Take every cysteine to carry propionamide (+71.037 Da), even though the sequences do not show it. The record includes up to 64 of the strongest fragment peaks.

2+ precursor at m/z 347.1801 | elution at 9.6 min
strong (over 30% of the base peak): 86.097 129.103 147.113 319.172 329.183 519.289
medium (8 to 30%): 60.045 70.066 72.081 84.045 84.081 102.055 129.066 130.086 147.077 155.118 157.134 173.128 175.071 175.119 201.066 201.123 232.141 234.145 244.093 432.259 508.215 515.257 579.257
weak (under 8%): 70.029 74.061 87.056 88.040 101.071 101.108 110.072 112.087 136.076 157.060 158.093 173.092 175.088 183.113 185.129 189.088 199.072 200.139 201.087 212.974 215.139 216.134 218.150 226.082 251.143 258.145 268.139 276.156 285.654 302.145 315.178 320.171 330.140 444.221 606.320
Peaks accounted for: 175.119 = y1 +R; 319.172 = y3 +GS; 432.259 = y4 +L; 519.289 = y5 +S; 606.320 = y6 +S; 175.071 = b2 +SS; 158.093 = y1-17; 302.145 = y3-17; 251.143 = y5-18^2+; 157.060 = b2-18; 244.093 = b3-18; 60.045 = a1; 147.077 = a2; 258.145 = int. SLG; 86.097 = immonium L/I; 112.087 = immonium R-17
Rank 1: SSSLGSR
Conf.: 98%
Mods: none
Error: +0.5 ppm
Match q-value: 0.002
Protein: Serine/threonine-protein kinase MRCK beta (CDC42BPB, E1BP72)
Residues: 851-857
Precursor neutral mass: 692.346 Da

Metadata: The specimen is from Bos taurus. Conditions of this sample: strain: German Holstein; material: kidney cortex and medulla; medium: total mixed ration, 15% crude protein. The sample was digested using trypsin. Note that the instrument was Q Exactive HF.